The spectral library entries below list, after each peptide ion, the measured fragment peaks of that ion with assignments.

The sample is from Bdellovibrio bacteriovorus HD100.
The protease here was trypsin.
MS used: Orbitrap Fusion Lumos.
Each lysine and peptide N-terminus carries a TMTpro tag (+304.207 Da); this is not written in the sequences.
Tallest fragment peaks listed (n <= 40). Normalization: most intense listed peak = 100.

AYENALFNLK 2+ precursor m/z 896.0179
226.811, 19.21
226.827, 83.96
230.170, 30.50
233.179, 7.68
305.214, 17.45 (whole tag)
348.256, 21.64 (a1)
376.251, 68.31 (b1)
388.288, 9.55
451.319, 93.40 (y1)
511.319, 10.87 (a2)
539.315, 36.29 (b2)
564.403, 48.16 (y2)
640.361, 9.57 (a3)
668.357, 39.97 (b3)
678.445, 74.00 (y3)
782.398, 54.04 (b4)
825.435, 11.79 (a5)
825.517, 69.53 (y4)
853.434, 98.58 (b5)
887.008, 14.89 (parent-H2O++)
887.505, 40.72 (parent-NH3++)
938.596, 22.33 (y5)
966.521, 100.00 (b6)
1009.634, 21.14 (y6)
1085.590, 13.83 (a7)
1113.586, 47.09 (b7)
1123.671, 24.14 (y7)
1199.643, 8.82 (a8)
1227.629, 45.12 (b8)
1252.720, 15.02 (y8)
1340.712, 28.46 (b9)
1415.781, 14.13 (y9)
1561.856, 9.08
1612.860, 14.01
1616.873, 12.03
1618.893, 8.19
1629.893, 38.36
1630.888, 71.73
1633.903, 69.02
1635.908, 50.52
Reliability: 99%

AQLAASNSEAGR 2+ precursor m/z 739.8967
226.812, 5.63
226.829, 8.13
230.170, 6.40
286.151, 3.89 (y3-NH3)
303.177, 16.73 (y3)
305.214, 5.18 (whole tag)
344.719, 4.83
348.256, 6.48 (a1)
376.251, 20.57 (b1)
432.220, 2.73 (y4)
504.309, 17.71 (b2)
519.250, 5.18 (y5)
524.289, 3.05
589.399, 2.67 (a3)
616.264, 3.46 (y6-NH3)
617.394, 13.35 (b3)
633.294, 2.51 (y6)
688.430, 16.64 (b4)
720.325, 7.39 (y7)
724.890, 2.73
730.891, 9.64 (parent-H2O++)
731.384, 11.26 (parent-NH3++)
759.467, 12.27 (b5)
791.362, 9.16 (y8)
846.497, 5.21 (b6)
862.400, 16.27 (y9)
975.483, 14.96 (y10)
1086.515, 3.31 (y11-NH3)
1103.542, 20.09 (y11)
1174.578, 10.03
1176.610, 4.86 (b9)
1246.619, 4.50
1247.624, 4.57
1249.622, 8.95
1300.632, 12.79
1306.648, 8.34
1317.649, 67.85
1318.650, 100.00
1321.660, 87.79
1323.667, 76.60
Reliability: 99%